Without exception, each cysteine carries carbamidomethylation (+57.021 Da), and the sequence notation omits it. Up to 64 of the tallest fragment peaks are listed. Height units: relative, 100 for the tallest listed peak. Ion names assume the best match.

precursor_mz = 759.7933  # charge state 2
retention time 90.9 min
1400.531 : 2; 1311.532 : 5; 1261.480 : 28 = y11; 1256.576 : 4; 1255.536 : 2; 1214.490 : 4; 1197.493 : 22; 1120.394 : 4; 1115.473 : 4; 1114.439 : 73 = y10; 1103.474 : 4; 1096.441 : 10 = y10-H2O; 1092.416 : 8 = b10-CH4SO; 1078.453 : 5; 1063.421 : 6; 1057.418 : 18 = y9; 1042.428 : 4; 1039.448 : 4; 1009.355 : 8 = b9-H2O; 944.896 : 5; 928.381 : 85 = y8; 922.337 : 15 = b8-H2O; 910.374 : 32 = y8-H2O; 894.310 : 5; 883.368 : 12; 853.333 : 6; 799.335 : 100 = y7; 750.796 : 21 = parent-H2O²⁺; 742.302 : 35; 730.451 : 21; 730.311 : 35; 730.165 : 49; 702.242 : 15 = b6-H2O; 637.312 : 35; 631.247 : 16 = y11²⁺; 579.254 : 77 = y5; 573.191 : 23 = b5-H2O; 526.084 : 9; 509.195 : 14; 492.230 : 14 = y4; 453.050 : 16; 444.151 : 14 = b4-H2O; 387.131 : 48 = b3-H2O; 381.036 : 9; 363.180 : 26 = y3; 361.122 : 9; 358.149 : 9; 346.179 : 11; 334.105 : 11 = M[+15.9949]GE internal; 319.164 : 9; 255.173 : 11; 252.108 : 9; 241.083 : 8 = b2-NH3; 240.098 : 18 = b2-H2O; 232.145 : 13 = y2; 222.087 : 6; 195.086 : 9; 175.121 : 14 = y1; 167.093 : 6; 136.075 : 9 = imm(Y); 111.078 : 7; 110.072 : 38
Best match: EQM[+15.9949]GEEGYSEMGR
Chance of being right: 99%
Modifications: oxidation on M3 | Calculated mass: 1517.5763 Da | Precursor error: -2.8 ppm | Intensity explained: 61% | Bond coverage: 10 of 12 | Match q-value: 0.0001 | Observed mass: 1517.572 Da

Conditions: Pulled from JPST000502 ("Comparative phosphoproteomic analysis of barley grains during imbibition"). Embryos from imbibed half-grains were extracted in 8 M urea, digested with Lys-C and trypsin, and SDB-XC desalted. Phosphopeptides were enriched by HAMMOC titania tips and analysed by LC-MS/MS on a TripleTOF 5600. Sample conditions: organism: Hordeum vulgare; strain: Golden Promise; material: embryo; extract: phosphopeptide enrichment (HAMMOC, titania). Digestion protease: trypsin. Instrument of acquisition: TripleTOF 5600.